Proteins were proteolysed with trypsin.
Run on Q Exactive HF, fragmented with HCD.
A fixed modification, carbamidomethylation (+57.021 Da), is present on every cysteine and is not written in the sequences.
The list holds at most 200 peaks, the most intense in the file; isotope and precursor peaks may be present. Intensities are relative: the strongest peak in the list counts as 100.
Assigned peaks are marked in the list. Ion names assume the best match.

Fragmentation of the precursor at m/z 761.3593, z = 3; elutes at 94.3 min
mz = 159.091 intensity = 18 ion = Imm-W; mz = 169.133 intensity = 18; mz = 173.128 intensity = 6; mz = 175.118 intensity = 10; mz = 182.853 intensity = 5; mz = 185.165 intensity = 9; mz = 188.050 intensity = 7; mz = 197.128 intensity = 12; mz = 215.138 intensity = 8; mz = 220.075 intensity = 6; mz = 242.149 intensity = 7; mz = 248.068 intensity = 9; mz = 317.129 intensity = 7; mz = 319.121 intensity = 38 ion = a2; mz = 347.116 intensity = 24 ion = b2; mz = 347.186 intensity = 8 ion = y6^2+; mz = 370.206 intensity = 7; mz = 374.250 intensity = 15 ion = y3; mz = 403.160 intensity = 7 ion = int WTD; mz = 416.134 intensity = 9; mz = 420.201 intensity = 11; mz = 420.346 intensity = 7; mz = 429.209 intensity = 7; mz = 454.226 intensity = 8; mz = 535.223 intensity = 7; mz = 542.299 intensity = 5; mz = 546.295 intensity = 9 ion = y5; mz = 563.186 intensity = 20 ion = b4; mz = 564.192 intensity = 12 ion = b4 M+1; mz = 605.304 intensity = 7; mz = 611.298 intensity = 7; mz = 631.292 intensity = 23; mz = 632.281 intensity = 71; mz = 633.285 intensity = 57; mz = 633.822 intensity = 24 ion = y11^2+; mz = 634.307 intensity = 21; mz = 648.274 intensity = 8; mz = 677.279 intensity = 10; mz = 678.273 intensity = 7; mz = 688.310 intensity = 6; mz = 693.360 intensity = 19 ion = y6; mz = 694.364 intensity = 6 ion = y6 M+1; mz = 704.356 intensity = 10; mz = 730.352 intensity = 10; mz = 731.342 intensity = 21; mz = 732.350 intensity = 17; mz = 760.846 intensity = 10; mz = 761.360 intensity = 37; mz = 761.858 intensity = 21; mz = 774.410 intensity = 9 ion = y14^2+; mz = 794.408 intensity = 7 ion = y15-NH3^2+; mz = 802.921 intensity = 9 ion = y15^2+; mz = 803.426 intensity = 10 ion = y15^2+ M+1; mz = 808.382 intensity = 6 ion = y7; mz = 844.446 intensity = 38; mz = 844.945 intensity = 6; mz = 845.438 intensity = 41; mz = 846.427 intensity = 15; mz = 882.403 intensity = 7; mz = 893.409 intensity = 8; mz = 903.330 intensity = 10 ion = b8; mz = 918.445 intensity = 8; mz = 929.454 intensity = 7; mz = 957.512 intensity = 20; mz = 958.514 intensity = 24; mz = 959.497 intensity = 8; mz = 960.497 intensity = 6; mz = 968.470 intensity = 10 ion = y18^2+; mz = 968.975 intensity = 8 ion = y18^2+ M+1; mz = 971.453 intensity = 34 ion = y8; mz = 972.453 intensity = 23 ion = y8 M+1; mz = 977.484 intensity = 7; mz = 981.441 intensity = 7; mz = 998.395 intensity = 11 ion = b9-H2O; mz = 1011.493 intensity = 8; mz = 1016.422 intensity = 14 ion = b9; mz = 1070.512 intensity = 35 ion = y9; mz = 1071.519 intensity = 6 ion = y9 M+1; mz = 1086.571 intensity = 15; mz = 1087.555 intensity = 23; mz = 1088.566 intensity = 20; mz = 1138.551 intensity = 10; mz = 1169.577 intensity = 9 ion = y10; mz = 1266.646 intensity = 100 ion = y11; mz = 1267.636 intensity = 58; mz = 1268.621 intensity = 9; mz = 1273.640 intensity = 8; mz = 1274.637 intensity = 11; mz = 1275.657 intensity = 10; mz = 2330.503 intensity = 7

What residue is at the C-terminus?
K (lysine).

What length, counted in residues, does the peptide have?
20 residues in total.

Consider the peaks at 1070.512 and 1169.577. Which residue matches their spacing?
The step is 99.065; valine (V) has residue mass 99.068 and matches it.

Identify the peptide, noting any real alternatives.
CWTDN[+0.9840]GPALPVVYDFGDARK
Certainty: confident, 98%

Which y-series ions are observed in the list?
y3, y5, y6, y7, y8, y9, y10, y11, y14, y15 and y18.

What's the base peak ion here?
What appears at m/z 1266.646 is y11, namely the last 11 residues (PVVYDFGDARK), charge 1+.

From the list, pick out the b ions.
b2, b4, b8 and b9.